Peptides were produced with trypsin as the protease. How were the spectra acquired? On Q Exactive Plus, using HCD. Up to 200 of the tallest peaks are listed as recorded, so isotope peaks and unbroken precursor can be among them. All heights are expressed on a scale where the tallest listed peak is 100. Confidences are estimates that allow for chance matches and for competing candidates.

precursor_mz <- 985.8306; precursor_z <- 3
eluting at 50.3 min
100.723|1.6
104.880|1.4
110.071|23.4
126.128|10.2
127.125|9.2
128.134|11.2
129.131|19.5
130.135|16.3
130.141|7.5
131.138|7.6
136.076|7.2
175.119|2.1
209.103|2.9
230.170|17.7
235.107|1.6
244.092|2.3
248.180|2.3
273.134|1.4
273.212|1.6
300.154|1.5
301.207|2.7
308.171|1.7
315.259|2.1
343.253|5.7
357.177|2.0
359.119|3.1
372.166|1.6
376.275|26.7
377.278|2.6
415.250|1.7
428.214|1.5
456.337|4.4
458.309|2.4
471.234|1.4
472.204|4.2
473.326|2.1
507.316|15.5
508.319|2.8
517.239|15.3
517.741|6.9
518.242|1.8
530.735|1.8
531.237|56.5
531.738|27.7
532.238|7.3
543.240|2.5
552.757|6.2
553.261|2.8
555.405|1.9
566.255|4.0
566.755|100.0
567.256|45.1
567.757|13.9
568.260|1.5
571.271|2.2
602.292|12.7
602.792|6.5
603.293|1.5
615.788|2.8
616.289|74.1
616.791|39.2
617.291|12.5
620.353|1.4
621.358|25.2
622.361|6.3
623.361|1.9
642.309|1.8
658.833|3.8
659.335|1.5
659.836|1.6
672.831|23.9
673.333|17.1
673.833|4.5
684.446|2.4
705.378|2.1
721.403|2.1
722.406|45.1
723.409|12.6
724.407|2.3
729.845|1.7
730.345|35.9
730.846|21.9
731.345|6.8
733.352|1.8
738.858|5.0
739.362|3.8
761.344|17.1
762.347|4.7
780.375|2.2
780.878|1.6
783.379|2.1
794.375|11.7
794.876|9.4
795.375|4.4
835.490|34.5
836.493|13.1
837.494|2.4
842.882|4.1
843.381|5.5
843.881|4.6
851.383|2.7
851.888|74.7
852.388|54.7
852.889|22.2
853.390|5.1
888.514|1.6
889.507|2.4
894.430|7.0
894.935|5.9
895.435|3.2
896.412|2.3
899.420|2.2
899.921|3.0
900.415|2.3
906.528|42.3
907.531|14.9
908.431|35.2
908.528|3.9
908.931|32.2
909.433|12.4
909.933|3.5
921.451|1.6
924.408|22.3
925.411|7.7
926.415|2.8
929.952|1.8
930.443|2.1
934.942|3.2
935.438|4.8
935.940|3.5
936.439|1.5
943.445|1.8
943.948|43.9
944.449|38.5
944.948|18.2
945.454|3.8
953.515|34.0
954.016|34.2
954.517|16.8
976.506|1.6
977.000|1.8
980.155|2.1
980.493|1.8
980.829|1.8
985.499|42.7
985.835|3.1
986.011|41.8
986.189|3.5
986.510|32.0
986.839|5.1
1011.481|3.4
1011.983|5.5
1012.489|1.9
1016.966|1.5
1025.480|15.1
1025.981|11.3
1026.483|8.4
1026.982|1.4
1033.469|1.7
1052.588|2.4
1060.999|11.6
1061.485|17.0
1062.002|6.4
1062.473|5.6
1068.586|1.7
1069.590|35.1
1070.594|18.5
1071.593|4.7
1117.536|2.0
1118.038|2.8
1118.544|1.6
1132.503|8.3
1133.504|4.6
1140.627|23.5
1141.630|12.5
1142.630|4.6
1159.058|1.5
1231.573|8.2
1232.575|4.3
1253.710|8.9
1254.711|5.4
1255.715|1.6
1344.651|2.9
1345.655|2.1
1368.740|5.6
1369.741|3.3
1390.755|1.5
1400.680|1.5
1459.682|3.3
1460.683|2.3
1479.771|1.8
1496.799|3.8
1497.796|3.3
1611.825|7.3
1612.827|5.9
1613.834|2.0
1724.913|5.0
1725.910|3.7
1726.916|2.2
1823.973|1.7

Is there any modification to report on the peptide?
Yes (a TMT 6/10/11-plex tag on the N-terminus, carbamidomethylation on C3 and a TMT 6/10/11-plex tag on K22).

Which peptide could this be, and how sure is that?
{"[+229.1629]-ANC[+57.0215]GEYHAVIDQDLAYALTNMK[+229.1629]": "firm, 99%"}

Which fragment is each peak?
immonium H 110.071, tag reporter 126.128, tag reporter 127.125, tag reporter 128.134, tag reporter 129.131, tag reporter 130.135, tag reporter 130.141, tag reporter 131.138, immonium Y 136.076, internal-HA 209.103, cleaved tag 230.170, internal-AY 235.107, internal-DQ 244.092, a1 273.212, internal-DLA 300.154, b1 301.207, internal-HAV 308.171, internal-IDQ 357.177, internal-DQD 359.119, internal-YHA 372.166, y1 376.275, y1 iso1 377.278, b2 415.250, internal-QDLA 428.214, internal-YHAV 471.234, internal-IDQD 472.204, y2 507.316, y2 iso1 508.319, b7(2+) 531.237, b7(2+) iso1 531.738, b7(2+) iso2 532.238, b8(2+) 566.755, b8(2+) iso1 567.256, b8(2+) iso2 567.757, b8(2+) iso3 568.260, b9(2+) 616.289, b9(2+) iso1 616.791, b9(2+) iso2 617.291, y3 621.358, y3 iso1 622.361, y3 iso2 623.361, b10(2+) 672.831, b10(2+) iso1 673.333, b10(2+) iso2 673.833, y4-NH3 705.378, y4 722.406, y4 iso1 723.409, y4 iso2 724.407, b11(2+) 730.345, b11(2+) iso1 730.846, b11(2+) iso2 731.345, a5 733.352, b5 761.344, b5 iso1 762.347, b12(2+) 794.375, b12(2+) iso1 794.876, b12(2+) iso2 795.375, y5 835.490, y5 iso1 836.493, y5 iso2 837.494, b13-H2O(2+) 842.882, b13-NH3(2+) 843.381, b13-NH3(2+) iso1 843.881, b13(2+) 851.888, b13(2+) iso1 852.388, b13(2+) iso2 852.889, b13(2+) iso3 853.390, y6-H2O 888.514, y6-NH3 889.507, a6 896.412, b14-H2O(2+) 899.420, b14-NH3(2+) 899.921, b14-NH3(2+) iso1 900.415, y6 906.528, y6 iso1 907.531, b14(2+) 908.431, y6 iso2 908.528, b14(2+) iso1 908.931, b14(2+) iso2 909.433, b14(2+) iso3 909.933, b6 924.408, b6 iso1 925.411, b6 iso2 926.415, b15-H2O(2+) 934.942, b15-NH3(2+) 935.438, b15-NH3(2+) iso1 935.940, b15-NH3(2+) iso2 936.439, b15(2+) 943.948, b15(2+) iso1 944.449, b15(2+) iso2 944.948, b15(2+) iso3 945.454, parent-NH3(3+) 980.155, parent-NH3(3+) iso1 980.493, parent-NH3(3+) iso2 980.829, parent(3+) 985.835, b16-NH3(2+) 1016.966, b16(2+) 1025.480, b16(2+) iso1 1025.981, b16(2+) iso2 1026.483, b16(2+) iso3 1026.982, b17(2+) 1060.999, y7 1069.590, y7 iso1 1070.594, y7 iso2 1071.593, b18(2+) 1117.536, b18(2+) iso1 1118.038, b18(2+) iso2 1118.544, b8 1132.503, b8 iso1 1133.504, y8 1140.627, y8 iso1 1141.630, y8 iso2 1142.630, b19-H2O(2+) 1159.058, b9 1231.573, b9 iso1 1232.575, y9 1253.710, y9 iso1 1254.711, y9 iso2 1255.715, b10 1344.651, b10 iso1 1345.655, y10 1368.740, y10 iso1 1369.741, b11 1459.682, b11 iso1 1460.683, y11-NH3 1479.771, y11 1496.799, y11 iso1 1497.796, y12 1611.825, y12 iso1 1612.827, y12 iso2 1613.834, y13 1724.913, y13 iso1 1725.910, y13 iso2 1726.916, y14 1823.973

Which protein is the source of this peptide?
Uncharacterized protein (DQK91_03085, A0A6P1ZJE1), residues 101 to 122.

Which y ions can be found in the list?
y1, y2, y3, y4, y5, y6, y7, y8, y9, y10, y11, y12, y13 and y14.